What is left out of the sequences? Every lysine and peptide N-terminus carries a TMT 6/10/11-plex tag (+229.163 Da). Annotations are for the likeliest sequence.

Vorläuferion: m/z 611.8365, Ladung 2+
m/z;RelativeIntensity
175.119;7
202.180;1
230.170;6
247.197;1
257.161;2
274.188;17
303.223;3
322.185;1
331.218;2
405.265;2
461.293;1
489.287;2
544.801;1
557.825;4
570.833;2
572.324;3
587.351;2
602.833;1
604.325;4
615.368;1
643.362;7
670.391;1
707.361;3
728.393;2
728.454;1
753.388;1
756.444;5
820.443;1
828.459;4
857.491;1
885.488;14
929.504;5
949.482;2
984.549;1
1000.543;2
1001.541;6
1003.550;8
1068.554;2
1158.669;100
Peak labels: y1 (175.119), y2 (274.188), y5 (587.351), b1 (331.218), b3 (489.287), b5 (707.361), b6 (820.443), b7 (949.482), y2-NH3 (257.161), y6-CH4SO (670.391), y8-CH4SO (828.459), b4-CH4SO (572.324), b5-CH4SO (643.362), b6-CH4SO (756.444), b7-CH4SO (885.488), a1 (303.223), a3 (461.293), prec-H2O²⁺ (602.833), tag ion (230.170)
Top candidate: TGTM(+15.99)ALEVR (prob. 0.99)
Modified residues: oxidation on M4
Formula: C48[13C]4H92N13[15N]O17S
Theoretical neutral mass: 1221.6590 Da
Error: -0.5 ppm
Explained intensity: 36%
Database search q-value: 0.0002
Observed mass: 1221.658 Da

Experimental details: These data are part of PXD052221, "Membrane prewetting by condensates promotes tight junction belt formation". Species: Canis lupus familiaris. Conditions of this sample: strain: MDCK-II. Digestion of the proteins employed trypsin. The experiment used Orbitrap Fusion Lumos as its mass spectrometer.